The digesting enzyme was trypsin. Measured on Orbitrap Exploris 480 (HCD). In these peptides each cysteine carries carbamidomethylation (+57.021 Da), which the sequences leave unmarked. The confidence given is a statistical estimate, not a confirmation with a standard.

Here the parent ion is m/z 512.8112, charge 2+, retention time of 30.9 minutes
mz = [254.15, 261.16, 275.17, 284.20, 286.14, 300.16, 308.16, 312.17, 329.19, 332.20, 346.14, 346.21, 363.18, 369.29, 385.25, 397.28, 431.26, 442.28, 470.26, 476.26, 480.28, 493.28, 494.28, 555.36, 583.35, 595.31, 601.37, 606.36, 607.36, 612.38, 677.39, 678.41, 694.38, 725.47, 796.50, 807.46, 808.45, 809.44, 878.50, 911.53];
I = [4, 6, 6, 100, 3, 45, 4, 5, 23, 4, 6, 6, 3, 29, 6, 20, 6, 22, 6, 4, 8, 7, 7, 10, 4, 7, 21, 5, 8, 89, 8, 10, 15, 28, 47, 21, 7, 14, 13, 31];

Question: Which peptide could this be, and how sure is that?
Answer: LDALGLLGPR (very high)

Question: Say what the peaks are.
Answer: 284.20 internal LGL, 612.38 y6, 796.50 y8, 300.16 b3, 911.53 y9, 725.47 y7, 329.19 y3, 442.28 y4, 397.28 internal LGLL, 555.36 y5, 470.26 b5, 312.17 y3-NH3, 583.35 b6
Probably mixed in: DVMAIFAGKA, charge 2, m/z 511.77; its peaks: 275.17 y3, 346.14 b3, 346.21 y4, 493.28 y5, 606.36 y6, 677.39 y7